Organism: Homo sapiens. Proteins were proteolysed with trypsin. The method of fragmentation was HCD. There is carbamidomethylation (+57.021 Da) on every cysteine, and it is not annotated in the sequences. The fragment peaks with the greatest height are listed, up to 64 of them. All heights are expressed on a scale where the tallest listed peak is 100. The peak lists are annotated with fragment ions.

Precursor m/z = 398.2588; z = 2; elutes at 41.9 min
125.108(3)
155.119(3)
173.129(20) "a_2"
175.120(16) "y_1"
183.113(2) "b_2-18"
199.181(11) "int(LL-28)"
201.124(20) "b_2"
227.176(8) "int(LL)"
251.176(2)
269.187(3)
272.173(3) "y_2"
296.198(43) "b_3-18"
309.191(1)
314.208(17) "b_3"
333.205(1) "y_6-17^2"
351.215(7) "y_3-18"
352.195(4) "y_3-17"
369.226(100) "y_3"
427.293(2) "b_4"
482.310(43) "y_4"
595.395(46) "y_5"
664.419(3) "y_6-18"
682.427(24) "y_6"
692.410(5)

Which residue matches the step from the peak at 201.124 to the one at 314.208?
The gap comes to 113.084. The residue that fits is leucine or isoleucine (L/I), residue mass 113.084.

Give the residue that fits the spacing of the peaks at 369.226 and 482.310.
Gap of 113.084 observed, consistent with residue mass 113.084 for leucine or isoleucine (L/I).

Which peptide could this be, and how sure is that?
LSLLPPR
Match confidence: very strong, 99%
Not ruled out: -

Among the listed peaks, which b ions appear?
b2, b3 and b4.

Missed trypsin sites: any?
The peptide contains none.

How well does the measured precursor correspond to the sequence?
Computed m/z 398.2580, giving +2.0 ppm error.